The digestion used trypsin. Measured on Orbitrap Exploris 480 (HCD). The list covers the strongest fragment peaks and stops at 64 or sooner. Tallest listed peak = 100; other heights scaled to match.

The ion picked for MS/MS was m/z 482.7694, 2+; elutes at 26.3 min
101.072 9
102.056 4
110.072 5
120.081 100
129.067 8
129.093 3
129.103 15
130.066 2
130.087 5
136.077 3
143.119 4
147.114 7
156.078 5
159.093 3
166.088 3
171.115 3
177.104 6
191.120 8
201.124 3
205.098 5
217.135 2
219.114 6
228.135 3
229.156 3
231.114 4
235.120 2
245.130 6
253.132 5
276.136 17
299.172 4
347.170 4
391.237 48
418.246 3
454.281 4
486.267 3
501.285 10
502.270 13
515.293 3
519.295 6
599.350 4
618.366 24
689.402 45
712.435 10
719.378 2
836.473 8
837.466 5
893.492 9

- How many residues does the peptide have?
  Length: 9 residues.

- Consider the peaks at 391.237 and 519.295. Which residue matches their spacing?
  Taking the difference yields 128.058, in agreement with glutamine (Q), residue mass 128.059.

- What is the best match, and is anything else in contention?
  AGFAVQPFK, firm, 99%

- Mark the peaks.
  a2 at 101.072 | imm(F) at 120.081 | b2 at 129.067 | y1-H2O at 129.103 | y1-NH3 at 130.087 | int AV-CO at 143.119 | y1 at 147.114 | int AV at 171.115 | int GF-CO at 177.104 | int FA-CO at 191.120 | int GF at 205.098 | int PF-CO at 217.135 | int FA at 219.114 | int VQ at 228.135 | int PF at 245.130 | b3 at 276.136 | int AVQ at 299.172 | b4 at 347.170 | y3 at 391.237 | y4-H2O at 501.285 | y4-NH3 at 502.270 | y4 at 519.295 | y5 at 618.366 | y6 at 689.402 | y7 at 836.473 | y8 at 893.492

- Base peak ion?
  m/z: 120.081 | Ion: imm(F) | Description: the immonium ion of phenylalanine

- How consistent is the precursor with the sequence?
  The calculated m/z is 482.7662, so the error is +6.7 ppm.

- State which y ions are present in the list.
  y1, y3, y4, y5, y6, y7 and y8.